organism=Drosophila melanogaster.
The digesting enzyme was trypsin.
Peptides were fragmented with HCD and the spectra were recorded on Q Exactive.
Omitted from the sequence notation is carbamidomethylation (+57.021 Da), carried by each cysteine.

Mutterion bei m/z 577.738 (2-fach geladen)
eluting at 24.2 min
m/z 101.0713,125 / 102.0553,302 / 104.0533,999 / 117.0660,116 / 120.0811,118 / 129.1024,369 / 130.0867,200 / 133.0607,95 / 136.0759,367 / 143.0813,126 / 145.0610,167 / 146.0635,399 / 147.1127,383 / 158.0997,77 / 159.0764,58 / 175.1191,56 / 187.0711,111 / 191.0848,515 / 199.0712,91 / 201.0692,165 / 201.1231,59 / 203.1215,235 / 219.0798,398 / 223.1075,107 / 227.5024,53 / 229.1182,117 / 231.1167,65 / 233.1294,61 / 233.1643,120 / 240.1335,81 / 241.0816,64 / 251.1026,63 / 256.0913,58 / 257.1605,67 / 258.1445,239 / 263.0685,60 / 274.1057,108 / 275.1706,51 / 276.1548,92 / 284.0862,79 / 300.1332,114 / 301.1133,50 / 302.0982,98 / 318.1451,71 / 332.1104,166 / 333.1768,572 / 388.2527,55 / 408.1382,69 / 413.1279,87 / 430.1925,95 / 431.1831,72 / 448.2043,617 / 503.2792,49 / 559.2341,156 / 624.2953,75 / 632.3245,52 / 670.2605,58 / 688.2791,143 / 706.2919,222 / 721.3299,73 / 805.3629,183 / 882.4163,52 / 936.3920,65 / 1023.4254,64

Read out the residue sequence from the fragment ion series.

Precursor m/z 577.738, charge 2+, neutral mass 1153.461 Da.

In the y series, reading runs from the C-terminus and begins at water plus a proton (19.018):
y1 147.1127: +128.0949 = K
y2 276.1548: +129.0421 = E
y3 333.1768: +57.0220 = G
y4 448.2043: +115.0275 = D
y6 706.2919: +258.0876 = a mass that would fit E + E
y7 805.3629: +99.0710 = V
y8 936.3920: +131.0291 = M
y9 1023.4254: +87.0334 = S
Gap from the last y ion to MH+: 131.04 = M

Putting the steps together: MSMV{258.0876}DGEK. This is not a full sequence.

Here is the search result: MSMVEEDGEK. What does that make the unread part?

258.0876 Da is EE, whose residues add up to 258.085.
The peptide's calculated mass is 1153.463 Da.

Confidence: secure, 99%
Marked peaks: 102.0553 imm. E, 104.0533 imm. M, 129.1024 y(1)-H2O+, 130.0867 y(1)-NH3+, 147.1127 y(1)+, 159.0764 internal GE-CO, 187.0711 internal GE, 191.0848 a(2)+, 201.0692 b(2)-H2O+, 201.1231 internal VE-CO, 203.1215 internal MV-CO, 219.0798 b(2)+, 229.1182 internal VE, 231.1167 internal MV, 258.1445 y(2)-H2O+, 276.1548 y(2)+, 284.0862 internal EDG-H2O, 302.0982 internal EDG, 332.1104 b(3)-H2O+, 333.1768 y(3)+, 430.1925 y(4)-H2O+, 431.1831 b(4)-H2O+, 448.2043 y(4)+, 559.2341 y(5)-H2O+, 688.2791 y(6)-H2O+, 706.2919 y(6)+, 805.3629 y(7)+, 936.3920 y(8)+, 1023.4254 y(9)+